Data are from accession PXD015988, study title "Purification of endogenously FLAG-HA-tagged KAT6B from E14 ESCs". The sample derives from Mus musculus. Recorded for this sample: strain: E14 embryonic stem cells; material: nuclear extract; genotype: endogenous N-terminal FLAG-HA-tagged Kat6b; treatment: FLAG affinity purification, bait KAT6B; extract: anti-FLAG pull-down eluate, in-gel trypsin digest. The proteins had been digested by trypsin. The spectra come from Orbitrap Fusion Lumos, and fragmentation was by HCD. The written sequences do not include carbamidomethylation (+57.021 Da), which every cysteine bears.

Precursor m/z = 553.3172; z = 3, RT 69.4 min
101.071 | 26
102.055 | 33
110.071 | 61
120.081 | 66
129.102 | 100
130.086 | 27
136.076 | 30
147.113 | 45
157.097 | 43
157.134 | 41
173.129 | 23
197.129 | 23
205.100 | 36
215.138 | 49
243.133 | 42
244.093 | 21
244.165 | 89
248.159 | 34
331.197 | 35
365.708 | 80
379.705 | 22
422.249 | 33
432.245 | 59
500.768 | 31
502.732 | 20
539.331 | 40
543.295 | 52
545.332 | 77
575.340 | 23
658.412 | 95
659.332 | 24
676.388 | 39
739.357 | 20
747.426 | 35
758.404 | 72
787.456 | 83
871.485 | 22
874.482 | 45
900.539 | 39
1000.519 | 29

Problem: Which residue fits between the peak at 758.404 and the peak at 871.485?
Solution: It works out to 113.081, which fits leucine or isoleucine (L/I) (residue mass 113.084).

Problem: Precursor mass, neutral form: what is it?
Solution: It comes to 1656.930 Da, via (m/z − 1.00728) × 3.

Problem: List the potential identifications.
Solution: KKEESGVLEILTSPK (near certain)

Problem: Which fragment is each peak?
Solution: b2 2+ = 129.102, y6 = 658.412, y2 = 244.165, y7 = 787.456, y5 = 545.332, b7 = 758.404, y4 = 432.245, internal LT = 215.138, y1 = 147.113, y3-H2O 2+ = 157.097, internal LE = 243.133, y8 = 900.539, y3 = 331.197, imm(E) = 102.055, b9 2+ = 500.768, y1-NH3 = 130.086, b6 = 659.332, internal LT-H2O = 197.129, b7 2+ = 379.705, b8 = 871.485